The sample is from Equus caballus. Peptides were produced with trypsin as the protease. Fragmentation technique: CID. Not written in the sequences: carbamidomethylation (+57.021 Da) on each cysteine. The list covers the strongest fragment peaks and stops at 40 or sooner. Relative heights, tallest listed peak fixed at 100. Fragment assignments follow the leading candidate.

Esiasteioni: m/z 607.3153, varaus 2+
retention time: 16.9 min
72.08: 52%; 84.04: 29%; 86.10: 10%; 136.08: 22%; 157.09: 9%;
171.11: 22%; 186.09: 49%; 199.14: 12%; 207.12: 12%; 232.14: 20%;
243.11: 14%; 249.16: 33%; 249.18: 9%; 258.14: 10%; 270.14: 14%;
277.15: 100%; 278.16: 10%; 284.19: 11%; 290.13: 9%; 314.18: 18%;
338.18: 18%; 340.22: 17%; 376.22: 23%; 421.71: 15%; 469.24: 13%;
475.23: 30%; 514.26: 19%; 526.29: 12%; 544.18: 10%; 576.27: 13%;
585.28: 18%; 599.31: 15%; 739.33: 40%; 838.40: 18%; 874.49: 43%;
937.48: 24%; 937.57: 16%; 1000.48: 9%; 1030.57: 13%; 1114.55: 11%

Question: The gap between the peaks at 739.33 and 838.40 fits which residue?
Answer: Here the gap is 99.07, a match for valine (V) with its residue mass of 99.07.

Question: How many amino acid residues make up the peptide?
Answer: 10 residues.

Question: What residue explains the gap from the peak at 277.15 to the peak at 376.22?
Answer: The two peaks differ by 99.07; this matches valine (V), residue mass 99.07.

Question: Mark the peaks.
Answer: y2 at 232.14, y4 at 475.23, y5 at 576.27, y6 at 739.33, y7 at 838.40, y8 at 937.48, y8²⁺ at 469.24, b2 at 277.15, b3 at 376.22, a2 at 249.16, internal QG at 186.09, internal VV at 199.14, imm V at 72.08, imm Q-NH3 at 84.04, imm L/I at 86.10, imm Y at 136.08

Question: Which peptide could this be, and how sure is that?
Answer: YLVVYTDQGR (confidence 0.99)